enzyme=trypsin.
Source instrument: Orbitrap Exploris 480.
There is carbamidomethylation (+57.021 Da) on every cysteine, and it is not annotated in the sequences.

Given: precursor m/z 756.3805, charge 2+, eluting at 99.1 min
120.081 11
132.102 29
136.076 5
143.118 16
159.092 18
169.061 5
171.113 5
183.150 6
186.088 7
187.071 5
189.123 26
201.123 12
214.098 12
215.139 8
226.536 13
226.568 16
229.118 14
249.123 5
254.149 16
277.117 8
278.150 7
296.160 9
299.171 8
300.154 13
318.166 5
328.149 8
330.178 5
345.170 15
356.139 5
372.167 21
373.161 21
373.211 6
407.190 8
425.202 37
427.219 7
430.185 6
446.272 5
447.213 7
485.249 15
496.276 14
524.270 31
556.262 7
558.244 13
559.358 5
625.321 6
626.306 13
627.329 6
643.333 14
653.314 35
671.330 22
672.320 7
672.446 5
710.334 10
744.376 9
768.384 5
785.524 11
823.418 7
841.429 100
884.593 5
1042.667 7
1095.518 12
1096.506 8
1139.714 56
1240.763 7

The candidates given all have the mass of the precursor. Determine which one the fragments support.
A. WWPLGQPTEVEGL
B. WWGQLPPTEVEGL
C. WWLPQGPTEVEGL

The answer is B.

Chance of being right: 0.99
Ion assignments: 132.102 is y1+, 159.092 is imm. W, 171.113 is y2-H2O+, 189.123 is y2+, 278.150 is PPT-H2O internal, 296.160 is PPT internal, 299.171 is GQL internal, 300.154 is y3-H2O+, 318.166 is y3+, 328.149 is PTE internal, 345.170 is a2+, 372.167 is WGQ internal, 373.161 is b2+, 425.202 is PPTE internal, 427.219 is PTEV internal, 430.185 is b3+, 485.249 is WGQL internal, 524.270 is PPTEV internal, 556.262 is PTEVE internal, 558.244 is b4+, 643.333 is a5+, 653.314 is b5-H2O+, 671.330 is b5+, 744.376 is y7+, 768.384 is b6+, 823.418 is y8-H2O+, 841.429 is y8+, 1095.518 is b9+